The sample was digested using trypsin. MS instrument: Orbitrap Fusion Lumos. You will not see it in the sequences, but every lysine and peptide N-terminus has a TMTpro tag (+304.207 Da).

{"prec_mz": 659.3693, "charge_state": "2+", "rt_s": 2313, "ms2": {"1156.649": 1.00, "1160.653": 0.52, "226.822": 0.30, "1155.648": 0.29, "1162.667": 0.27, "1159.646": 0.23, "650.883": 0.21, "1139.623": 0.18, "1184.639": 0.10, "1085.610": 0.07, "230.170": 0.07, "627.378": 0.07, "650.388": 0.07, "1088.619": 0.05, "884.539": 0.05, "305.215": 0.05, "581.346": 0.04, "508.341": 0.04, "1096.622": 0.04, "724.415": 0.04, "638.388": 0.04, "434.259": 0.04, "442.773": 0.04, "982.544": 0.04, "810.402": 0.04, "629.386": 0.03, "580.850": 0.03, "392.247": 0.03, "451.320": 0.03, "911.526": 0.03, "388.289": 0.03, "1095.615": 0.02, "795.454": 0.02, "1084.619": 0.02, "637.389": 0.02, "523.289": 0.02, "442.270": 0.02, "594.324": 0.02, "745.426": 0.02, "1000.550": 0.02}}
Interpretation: SMASEGK (highly likely, 85%)
PTMs: only the fixed ones
Precursor error: -1.1 ppm
Bond coverage: 6 of 6
From protein: Large ribosomal subunit protein uL4 (rplD, P61061)
Species: Bdellovibrio bacteriovorus
Cleavage: one end was not made by the enzyme
Residues the ladder does not order: none
Assignments: tag ion = 305.215, b(1) = 392.247, y(1) = 451.320, y(2) = 508.341, b(2) = 523.289, b(3) = 594.324, y(3) = 637.389, y(4) = 724.415, y(5) = 795.454, b(5) = 810.402